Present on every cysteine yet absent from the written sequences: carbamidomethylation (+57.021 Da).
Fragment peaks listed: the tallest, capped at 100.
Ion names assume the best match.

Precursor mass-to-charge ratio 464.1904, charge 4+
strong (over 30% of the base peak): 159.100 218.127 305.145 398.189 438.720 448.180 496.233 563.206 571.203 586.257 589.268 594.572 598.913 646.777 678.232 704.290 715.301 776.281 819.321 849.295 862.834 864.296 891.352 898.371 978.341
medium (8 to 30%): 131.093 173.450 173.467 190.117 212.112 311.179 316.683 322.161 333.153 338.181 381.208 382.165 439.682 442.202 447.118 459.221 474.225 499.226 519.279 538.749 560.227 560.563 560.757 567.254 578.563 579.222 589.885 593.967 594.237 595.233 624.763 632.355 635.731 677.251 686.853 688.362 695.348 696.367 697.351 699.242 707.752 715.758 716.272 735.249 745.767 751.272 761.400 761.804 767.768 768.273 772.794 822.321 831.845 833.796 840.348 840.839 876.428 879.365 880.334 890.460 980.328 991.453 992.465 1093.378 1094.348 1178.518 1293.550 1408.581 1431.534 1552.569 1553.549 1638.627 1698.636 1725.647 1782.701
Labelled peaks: c13++ 704.290, z4 448.180, c12++ 646.777, c9++ 496.233, z5 563.206, c16++ 862.834, z16+++ M+1 594.572, c11++ 589.268, z8 864.296, c15++ 819.321, c8++ 438.720, z6 678.232, z2 218.127, z16+++ 594.237, c7++ 381.208, z3 333.153, c10++ 560.757, y5 579.222, y7 751.272, c14++ 761.804, c2 212.112, z10 1094.348, z15++ 822.321, z7 735.249, c6++ 316.683, z1 131.093, z9+H 980.328, c3 311.179, c7 761.400, c6 632.355, z14++ 772.794, c9 991.453, c8 876.428, c5 519.279
ID: GHVAHLEDDEGDDDDSK (very strong)
Formula: C73H108N22O35 | Monoisotopic mass: 1852.7347 Da | Precursor error: -1.2 ppm | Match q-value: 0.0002

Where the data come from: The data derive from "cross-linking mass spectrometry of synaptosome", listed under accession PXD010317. This one is from Mus musculus. Sample conditions: run type: fraction series; strain: C57BL/6; material: hippocampus; extract: synaptosome fraction; treatment: DSSO cross-linking; fraction: SCX fraction 18. The digestion used trypsin. Peptides were fragmented with ETD and the spectra were recorded on LTQ Orbitrap Elite.